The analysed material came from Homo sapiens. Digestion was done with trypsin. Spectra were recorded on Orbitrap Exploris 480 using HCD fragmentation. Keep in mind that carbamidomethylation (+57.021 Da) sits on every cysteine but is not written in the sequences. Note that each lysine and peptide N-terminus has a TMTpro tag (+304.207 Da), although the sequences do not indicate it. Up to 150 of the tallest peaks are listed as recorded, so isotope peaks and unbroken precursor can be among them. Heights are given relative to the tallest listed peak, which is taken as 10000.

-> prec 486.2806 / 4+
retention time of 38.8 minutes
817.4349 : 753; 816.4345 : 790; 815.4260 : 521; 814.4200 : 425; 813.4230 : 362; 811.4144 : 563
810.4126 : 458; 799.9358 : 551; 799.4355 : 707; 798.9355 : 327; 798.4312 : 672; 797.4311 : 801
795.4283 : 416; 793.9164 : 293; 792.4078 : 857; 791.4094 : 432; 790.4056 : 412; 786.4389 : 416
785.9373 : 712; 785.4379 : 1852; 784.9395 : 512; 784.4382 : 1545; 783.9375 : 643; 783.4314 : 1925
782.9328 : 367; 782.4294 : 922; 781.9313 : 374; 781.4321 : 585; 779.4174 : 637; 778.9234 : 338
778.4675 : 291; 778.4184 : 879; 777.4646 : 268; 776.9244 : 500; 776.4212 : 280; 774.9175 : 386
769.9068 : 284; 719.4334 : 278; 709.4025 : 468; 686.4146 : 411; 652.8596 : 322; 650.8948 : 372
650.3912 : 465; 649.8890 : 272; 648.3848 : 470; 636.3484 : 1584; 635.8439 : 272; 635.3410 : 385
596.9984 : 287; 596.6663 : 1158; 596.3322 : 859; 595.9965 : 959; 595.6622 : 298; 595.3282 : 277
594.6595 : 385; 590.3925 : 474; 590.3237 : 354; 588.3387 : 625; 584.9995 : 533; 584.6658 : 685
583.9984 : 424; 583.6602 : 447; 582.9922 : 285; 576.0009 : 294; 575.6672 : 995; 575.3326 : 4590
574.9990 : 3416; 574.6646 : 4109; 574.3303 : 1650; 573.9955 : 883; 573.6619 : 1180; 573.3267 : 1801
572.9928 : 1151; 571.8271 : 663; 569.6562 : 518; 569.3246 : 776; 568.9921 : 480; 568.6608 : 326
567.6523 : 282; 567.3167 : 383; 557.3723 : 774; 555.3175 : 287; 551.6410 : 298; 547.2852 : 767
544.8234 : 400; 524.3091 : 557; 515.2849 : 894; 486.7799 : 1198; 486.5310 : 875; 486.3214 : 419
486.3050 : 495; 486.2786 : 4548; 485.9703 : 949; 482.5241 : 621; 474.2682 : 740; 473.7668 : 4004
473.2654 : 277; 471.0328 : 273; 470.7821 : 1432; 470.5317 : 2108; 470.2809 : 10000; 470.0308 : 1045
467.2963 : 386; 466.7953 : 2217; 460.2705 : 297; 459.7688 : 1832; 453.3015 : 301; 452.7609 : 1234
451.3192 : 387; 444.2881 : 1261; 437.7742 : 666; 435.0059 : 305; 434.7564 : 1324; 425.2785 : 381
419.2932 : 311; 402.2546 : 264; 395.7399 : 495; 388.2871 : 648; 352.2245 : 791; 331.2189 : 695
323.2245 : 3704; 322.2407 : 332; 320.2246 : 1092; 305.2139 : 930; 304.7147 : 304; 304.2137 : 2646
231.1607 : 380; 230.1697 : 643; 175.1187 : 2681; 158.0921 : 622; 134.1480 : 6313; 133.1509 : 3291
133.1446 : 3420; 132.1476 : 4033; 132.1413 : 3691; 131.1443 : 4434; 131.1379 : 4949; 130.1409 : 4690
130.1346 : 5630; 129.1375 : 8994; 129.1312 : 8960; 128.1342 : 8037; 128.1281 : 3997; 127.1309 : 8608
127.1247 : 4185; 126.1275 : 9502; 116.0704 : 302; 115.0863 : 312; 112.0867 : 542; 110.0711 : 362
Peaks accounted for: 175.1187 = y1+, 304.2137 = y2++, 425.2785 = y4++, 231.1607 = b1++, 352.2245 = b3++, 473.7668 = b5++, 547.2852 = b6++, 158.0921 = y1-NH3+, 590.3925 = y2-NH3+, 719.4334 = y3-NH3+, 557.3723 = b2-NH3+, 686.4146 = b3-NH3+, 470.2809 = parent-CH4SO++++, 486.2786 = parent++++, 112.0867 = R-NH3 immonium, 305.2139 = intact tag, 126.1275 = tag reporter, 127.1247 = tag reporter, 127.1309 = tag reporter, 128.1281 = tag reporter, 128.1342 = tag reporter, 129.1312 = tag reporter, 129.1375 = tag reporter, 130.1346 = tag reporter, 130.1409 = tag reporter, 131.1379 = tag reporter, 131.1443 = tag reporter, 132.1413 = tag reporter, 132.1476 = tag reporter, 133.1446 = tag reporter, 133.1509 = tag reporter, 134.1480 = tag reporter, 304.7147 = y2++ iso1, 470.5317 = parent-CH4SO++++ iso1, 470.7821 = parent-CH4SO++++ iso2, 471.0328 = parent-CH4SO++++ iso3, 474.2682 = b5++ iso1, 486.5310 = parent++++ iso1, 486.7799 = parent++++ iso2
First choice: RIEQDM[Oxidation]LEKR
P(correct): 0.99
Other contenders: none
Formula: C70[13C]14H146N20[15N]4O25S
Calculated mass: 1941.0963 Da
Matched intensity: 61%
Cleavages seen: 6 of 9
Organism: Homo sapiens
Residues the ladder does not order: I2-E3, Q4-D5, L7-E8